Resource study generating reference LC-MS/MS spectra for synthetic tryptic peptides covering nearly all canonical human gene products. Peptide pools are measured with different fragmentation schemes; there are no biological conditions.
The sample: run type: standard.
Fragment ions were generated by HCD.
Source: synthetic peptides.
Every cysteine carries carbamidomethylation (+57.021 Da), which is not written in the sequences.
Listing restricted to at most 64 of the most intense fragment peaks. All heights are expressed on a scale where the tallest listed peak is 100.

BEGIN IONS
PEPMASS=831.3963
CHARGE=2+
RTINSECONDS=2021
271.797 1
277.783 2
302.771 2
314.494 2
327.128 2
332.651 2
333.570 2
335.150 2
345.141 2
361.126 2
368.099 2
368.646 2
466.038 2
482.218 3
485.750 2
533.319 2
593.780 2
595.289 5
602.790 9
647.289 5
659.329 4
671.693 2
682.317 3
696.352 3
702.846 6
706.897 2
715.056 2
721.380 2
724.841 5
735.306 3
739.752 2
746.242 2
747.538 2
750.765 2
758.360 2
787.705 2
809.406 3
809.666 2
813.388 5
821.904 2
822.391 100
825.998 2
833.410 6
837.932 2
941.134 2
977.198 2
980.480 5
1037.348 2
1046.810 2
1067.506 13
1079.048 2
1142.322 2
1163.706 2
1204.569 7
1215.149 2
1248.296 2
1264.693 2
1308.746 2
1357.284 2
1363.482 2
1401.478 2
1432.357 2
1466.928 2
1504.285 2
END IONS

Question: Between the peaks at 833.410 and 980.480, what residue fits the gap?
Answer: The difference is 147.070, which corresponds to phenylalanine (F), residue mass 147.068.

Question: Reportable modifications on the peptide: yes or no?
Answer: Negative.

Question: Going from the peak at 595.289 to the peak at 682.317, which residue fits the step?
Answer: For a gap of 87.028, the match is serine (S), with residue mass 87.032.

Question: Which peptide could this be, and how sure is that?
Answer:
#1 EQSLHSFHTLFCR (confidence 99%)

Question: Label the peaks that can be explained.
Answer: y2 335.15, y3 482.22, y5 696.35, y6 833.41, y7 980.48, y9 1204.57, y9^2 602.79, y10^2 659.33, y11^2 702.85, b3 345.14, b5 595.29, b6 682.32, y9-H2O^2 593.78, y12-NH3^2 758.36, b3-H2O 327.13, p-H2O^2 822.39

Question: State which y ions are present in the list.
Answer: y2, y3, y5, y6, y7, y9, y10 and y11.

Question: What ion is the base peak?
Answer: Identity of m/z 822.391: p-H2O^2 - the whole peptide after loss of water.

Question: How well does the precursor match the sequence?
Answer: Expected m/z 831.3963; deviation 0.0 ppm.